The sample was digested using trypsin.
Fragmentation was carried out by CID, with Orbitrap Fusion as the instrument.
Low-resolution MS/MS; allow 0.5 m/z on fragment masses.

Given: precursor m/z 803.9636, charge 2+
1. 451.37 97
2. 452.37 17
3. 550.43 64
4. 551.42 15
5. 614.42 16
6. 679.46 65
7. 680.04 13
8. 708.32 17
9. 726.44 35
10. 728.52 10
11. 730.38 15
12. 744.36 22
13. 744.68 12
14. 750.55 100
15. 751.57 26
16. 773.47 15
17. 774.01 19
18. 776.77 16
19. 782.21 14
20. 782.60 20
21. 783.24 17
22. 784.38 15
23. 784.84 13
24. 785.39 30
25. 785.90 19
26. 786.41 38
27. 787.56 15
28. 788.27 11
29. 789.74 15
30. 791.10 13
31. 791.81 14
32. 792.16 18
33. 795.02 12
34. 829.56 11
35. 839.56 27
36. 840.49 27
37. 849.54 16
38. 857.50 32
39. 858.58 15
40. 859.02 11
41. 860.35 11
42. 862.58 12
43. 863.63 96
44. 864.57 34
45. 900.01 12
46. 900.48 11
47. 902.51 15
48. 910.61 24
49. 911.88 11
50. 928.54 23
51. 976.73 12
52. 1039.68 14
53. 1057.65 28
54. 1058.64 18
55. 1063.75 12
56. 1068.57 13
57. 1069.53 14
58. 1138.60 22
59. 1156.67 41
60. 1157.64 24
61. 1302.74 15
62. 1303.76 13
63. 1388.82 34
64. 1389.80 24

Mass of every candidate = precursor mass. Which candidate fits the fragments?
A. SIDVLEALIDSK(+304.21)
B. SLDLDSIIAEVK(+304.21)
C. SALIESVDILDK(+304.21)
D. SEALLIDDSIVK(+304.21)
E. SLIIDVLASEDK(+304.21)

B, which is SLDLDSIIAEVK(+304.21).

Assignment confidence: secure
Identified fragments: 750.55: y4, 451.37: y1, 863.63: y5, 679.46: y3, 550.43: y2, 1156.67: b11, 726.44: b7-H2O, 864.57: y5 isotope, 857.50: b8, 1057.65: b10, 839.56: b8-H2O, 751.57: y4 isotope, 910.61: b9-H2O, 1157.64: b11 isotope, 928.54: b9, 744.36: b7, 1138.60: b11-H2O, 1058.64: b10 isotope, 452.37: y1 isotope, 858.58: b8 isotope, 551.42: y2 isotope, 1063.75: y7, 795.02: precursor-H2O++, 976.73: y6